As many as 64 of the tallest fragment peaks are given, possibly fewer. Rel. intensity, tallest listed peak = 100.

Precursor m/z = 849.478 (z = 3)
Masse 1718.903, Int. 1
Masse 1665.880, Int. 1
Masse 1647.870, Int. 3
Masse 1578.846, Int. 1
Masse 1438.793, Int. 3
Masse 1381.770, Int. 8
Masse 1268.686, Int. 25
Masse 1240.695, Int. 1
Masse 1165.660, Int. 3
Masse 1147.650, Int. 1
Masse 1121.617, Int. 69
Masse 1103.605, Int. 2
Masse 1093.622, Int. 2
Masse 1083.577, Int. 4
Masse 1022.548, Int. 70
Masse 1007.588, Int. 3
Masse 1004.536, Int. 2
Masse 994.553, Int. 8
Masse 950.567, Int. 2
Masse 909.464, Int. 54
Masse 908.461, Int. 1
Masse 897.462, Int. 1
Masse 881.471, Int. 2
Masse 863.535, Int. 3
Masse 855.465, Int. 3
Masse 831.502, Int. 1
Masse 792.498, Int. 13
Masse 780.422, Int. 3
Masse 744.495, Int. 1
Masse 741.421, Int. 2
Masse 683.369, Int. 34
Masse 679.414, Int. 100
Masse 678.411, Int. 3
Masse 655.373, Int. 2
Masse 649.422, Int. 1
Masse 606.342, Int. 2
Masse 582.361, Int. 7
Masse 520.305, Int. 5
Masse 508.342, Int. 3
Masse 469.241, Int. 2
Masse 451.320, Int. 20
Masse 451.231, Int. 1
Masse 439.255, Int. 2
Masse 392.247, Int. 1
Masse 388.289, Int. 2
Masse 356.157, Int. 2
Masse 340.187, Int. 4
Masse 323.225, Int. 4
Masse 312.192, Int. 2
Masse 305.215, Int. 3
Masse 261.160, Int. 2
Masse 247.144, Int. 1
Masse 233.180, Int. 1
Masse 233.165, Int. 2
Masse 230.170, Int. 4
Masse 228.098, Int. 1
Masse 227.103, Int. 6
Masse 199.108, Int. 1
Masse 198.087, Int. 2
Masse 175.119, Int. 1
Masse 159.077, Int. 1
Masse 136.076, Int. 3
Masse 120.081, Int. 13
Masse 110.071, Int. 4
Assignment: [TMTpro]-SQYPEIVFLGTGSAIPMK[TMTpro] [near certain, 99%]
Mods: a TMTpro tag on the N-terminus and a TMTpro tag on K18 | Formula: C105[13C]14H190N22[15N]4O32S | Theoretical neutral mass: 2545.4111 Da | Matched intensity: 90% | Cleavages seen: 17 of 17 | Organism: Rattus norvegicus | Neutral mass: 2545.412 Da | Residues the ladder does not order: none
Annotated peaks:
m/z 120.081: Imm-F
m/z 136.076: Imm-Y
m/z 159.077: internal GT
m/z 199.108: internal PE-CO
m/z 227.103: internal PE
m/z 233.165: internal FL-CO
m/z 247.144: internal VF
m/z 261.160: internal FL
m/z 305.215: cleaved tag
m/z 340.187: internal PEI
m/z 392.247: b1
m/z 439.255: internal PEIV
m/z 451.320: y1
m/z 520.305: b2
m/z 582.361: y2
m/z 655.373: a3
m/z 679.414: y3
m/z 683.369: b3
m/z 780.422: b4
m/z 792.498: y4
m/z 863.535: y5
m/z 881.471: a5
m/z 909.464: b5
m/z 950.567: y6
m/z 994.553: a6
m/z 1004.536: b6-H2O
m/z 1007.588: y7
m/z 1022.548: b6
m/z 1093.622: a7
m/z 1103.605: b7-H2O
m/z 1121.617: b7
m/z 1147.650: y9-H2O
m/z 1165.660: y9
m/z 1240.695: a8
m/z 1268.686: b8
m/z 1381.770: b9
m/z 1438.793: b10
m/z 1578.846: b12-H2O
m/z 1665.880: b13-H2O

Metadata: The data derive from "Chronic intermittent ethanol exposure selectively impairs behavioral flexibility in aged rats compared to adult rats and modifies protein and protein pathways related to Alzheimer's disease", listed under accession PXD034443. This one is from Rattus norvegicus. Digestion was done with trypsin. MS/MS acquired on Q Exactive HF.